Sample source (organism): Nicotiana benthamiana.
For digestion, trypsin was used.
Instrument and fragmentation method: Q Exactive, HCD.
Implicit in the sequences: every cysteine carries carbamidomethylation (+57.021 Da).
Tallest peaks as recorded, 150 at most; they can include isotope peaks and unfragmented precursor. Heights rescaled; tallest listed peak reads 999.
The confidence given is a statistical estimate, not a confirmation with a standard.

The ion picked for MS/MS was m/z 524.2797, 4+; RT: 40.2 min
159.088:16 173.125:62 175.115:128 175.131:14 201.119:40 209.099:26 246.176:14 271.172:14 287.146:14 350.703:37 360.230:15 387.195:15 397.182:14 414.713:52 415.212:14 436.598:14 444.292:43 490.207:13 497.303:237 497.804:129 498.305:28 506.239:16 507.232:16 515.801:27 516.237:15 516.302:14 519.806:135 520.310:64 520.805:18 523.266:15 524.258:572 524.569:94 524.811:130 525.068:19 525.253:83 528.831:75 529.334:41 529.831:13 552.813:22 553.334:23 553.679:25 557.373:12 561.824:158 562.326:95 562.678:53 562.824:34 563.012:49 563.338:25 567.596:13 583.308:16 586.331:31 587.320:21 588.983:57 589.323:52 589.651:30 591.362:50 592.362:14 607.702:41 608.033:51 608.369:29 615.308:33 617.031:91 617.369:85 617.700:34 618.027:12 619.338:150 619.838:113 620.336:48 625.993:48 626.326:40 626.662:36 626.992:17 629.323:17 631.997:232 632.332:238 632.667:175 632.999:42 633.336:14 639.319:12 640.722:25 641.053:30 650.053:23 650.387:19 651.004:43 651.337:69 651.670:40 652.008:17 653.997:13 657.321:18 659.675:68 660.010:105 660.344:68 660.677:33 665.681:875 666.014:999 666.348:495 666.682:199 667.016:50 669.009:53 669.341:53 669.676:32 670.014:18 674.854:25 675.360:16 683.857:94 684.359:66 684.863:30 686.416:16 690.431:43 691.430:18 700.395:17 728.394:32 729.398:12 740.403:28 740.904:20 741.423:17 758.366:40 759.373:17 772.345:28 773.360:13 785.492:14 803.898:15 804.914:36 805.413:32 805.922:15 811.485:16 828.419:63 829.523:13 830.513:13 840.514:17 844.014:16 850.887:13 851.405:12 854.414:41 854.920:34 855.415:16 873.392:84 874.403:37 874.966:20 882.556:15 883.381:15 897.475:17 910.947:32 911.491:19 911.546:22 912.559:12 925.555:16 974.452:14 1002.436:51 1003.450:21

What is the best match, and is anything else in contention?
VTERELEDEFRVFGVIR
Chance of being right: 99%

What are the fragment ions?
666.01 y16+++ iso1; 665.68 y16+++; 666.35 y16+++ iso2; 632.33 y15+++ iso1; 497.30 y8++; 632.00 y15+++; 666.68 y16+++ iso3; 632.67 y15+++ iso2; 561.82 y9++; 619.34 y10++; 497.80 y8++ iso1; 619.84 y10++ iso1; 562.33 y9++ iso1; 683.86 y11++; 684.36 y11++ iso1; 588.98 y14+++; 589.32 y14+++ iso1; 591.36 y5; 620.34 y10++ iso2; 690.43 y6; 444.29 y4; 633.00 y15+++ iso3; 854.41 b14++; 804.91 y13++; 854.92 b14++ iso1; 562.82 y9++ iso2; 615.31 b5; 728.39 b6; 805.41 y13++ iso1; 684.86 y11++ iso2; 740.40 y12++; 498.31 y8++ iso2; 674.85 y11-H2O++; 552.81 y9-H2O++; 740.90 y12++ iso1; 691.43 y6 iso1; 700.40 a6; 855.42 b14++ iso2; 675.36 y11-H2O++ iso1; 805.92 y13++ iso2; 516.24 internal TERE; 387.20 internal TER; 592.36 y5 iso1; 271.17 y2-NH3; 729.40 b6 iso1

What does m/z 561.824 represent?
The signal at m/z 561.824 is annotated y9++: the last 9 residues (EFRVFGVIR), charge 2+.

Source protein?
Serine/arginine-rich splicing factor RSZ22A isoform X1 (LOC104229117, A0A1U7WZE9, Nicotiana sylvestris), residues 28 to 44 (other genes whose proteins hold it: 1).

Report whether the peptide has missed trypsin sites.
Count: 2. Location: after R4 and R11.